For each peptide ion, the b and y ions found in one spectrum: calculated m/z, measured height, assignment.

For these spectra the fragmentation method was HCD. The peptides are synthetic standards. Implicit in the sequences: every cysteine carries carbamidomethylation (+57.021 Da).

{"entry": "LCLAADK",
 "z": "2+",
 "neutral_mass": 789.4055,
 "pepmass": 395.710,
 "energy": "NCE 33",
 "peaks": {"147.113": [62, "y1"], "262.140": [44, "y2"], "274.122": [59, "b2"], "333.177": [51, "y3"], "404.214": [62, "y4"], "517.298": [88, "y5"], "677.329": [100, "y6"]}}

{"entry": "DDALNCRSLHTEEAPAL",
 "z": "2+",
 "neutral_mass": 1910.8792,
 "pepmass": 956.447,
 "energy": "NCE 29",
 "peaks": {"203.139": [7, "y2"], "231.061": [5, "b2"], "300.192": [93, "y3"], "302.098": [12, "b3"], "371.229": [15, "y4"], "415.182": [3, "b4"], "591.770": [16, "b10++"], "642.294": [21, "b11++"], "706.815": [28, "b12++"], "749.359": [7, "y13++"], "771.336": [85, "b13++"], "806.855": [100, "b14++"], "841.420": [11, "y15++"], "855.381": [13, "b15++"], "867.421": [6, "y8"], "890.900": [23, "b16++"], "932.389": [3, "b8"], "1045.473": [17, "b9"], "1182.532": [19, "b10"], "1541.665": [5, "b13"], "1612.702": [6, "b14"]}}

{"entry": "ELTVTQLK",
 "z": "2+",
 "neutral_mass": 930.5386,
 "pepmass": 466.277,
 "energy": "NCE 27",
 "peaks": {"147.113": [100, "y1"], "243.134": [19, "b2"], "260.197": [43, "y2"], "345.213": [22, "y6++"], "489.303": [79, "y4"], "588.372": [32, "y5"], "689.419": [61, "y6"]}}

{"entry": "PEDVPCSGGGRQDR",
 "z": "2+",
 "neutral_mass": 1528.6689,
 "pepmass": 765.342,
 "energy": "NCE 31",
 "peaks": {"175.119": [24, "y1"], "227.103": [5, "b2"], "290.146": [1, "y2"], "342.130": [24, "b3"], "418.204": [2, "y3"], "441.198": [11, "b4"], "496.720": [1, "y9++"], "545.246": [22, "y10++"], "594.781": [100, "y11++"], "652.294": [18, "y12++"], "678.286": [1, "b13++"], "716.815": [2, "y13++"], "745.370": [2, "y7"], "832.402": [1, "y8"], "1089.485": [8, "y10"], "1112.479": [1, "b11"], "1355.564": [16, "b13"]}}

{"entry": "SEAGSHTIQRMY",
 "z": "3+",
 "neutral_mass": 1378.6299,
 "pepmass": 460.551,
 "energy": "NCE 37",
 "peaks": {"182.081": [12, "y1"], "217.082": [47, "b2"], "288.119": [1, "b3"], "299.144": [1, "y4++"], "313.122": [4, "y2"], "469.223": [16, "y3"], "474.740": [22, "y7++"], "518.256": [4, "y8++"], "546.766": [10, "y9++"], "582.285": [12, "y10++"], "597.281": [45, "y4"], "710.365": [60, "y5"], "811.413": [100, "y6"], "948.472": [10, "y7"], "1035.504": [2, "y8"], "1092.526": [3, "y9"]}}

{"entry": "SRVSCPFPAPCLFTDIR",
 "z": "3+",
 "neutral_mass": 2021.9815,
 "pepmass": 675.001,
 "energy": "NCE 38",
 "peaks": {"175.119": [18, "y1"], "244.140": [2, "b2"], "288.203": [100, "y2"], "295.639": [6, "b5++"], "326.177": [2, "y5++"], "344.166": [15, "b6++"], "403.230": [6, "y3"], "417.700": [4, "b7++"], "430.241": [7, "b4"], "504.278": [4, "y4"], "511.260": [8, "y8++"], "590.271": [90, "b5"], "651.346": [21, "y5"], "687.324": [2, "b6"], "764.430": [21, "y6"], "834.393": [35, "b7"], "924.461": [23, "y7"], "1002.483": [15, "b9"], "1021.514": [58, "y8"], "1092.551": [10, "y9"], "1189.603": [31, "y10"]}}

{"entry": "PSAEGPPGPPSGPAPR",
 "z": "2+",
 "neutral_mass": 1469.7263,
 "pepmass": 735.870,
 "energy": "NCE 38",
 "peaks": {"175.119": [14, "y1"], "185.092": [36, "b2"], "256.129": [32, "b3"], "272.172": [31, "y2"], "343.209": [2, "y3"], "385.172": [17, "b4"], "389.714": [27, "y8++"], "418.225": [3, "y9++"], "440.262": [8, "y4"], "442.193": [7, "b5"], "466.751": [15, "y10++"], "497.283": [12, "y5"], "515.277": [67, "y11++"], "539.246": [5, "b6"], "543.788": [2, "y12++"], "584.315": [9, "y6"], "636.299": [2, "b7"], "681.368": [23, "y7"], "693.320": [5, "b8"], "778.421": [46, "y8"], "835.442": [35, "y9"], "932.495": [100, "y10"], "1029.548": [48, "y11"], "1086.569": [66, "y12"], "1215.612": [15, "y13"], "1286.649": [10, "y14"], "1373.681": [12, "y15"]}}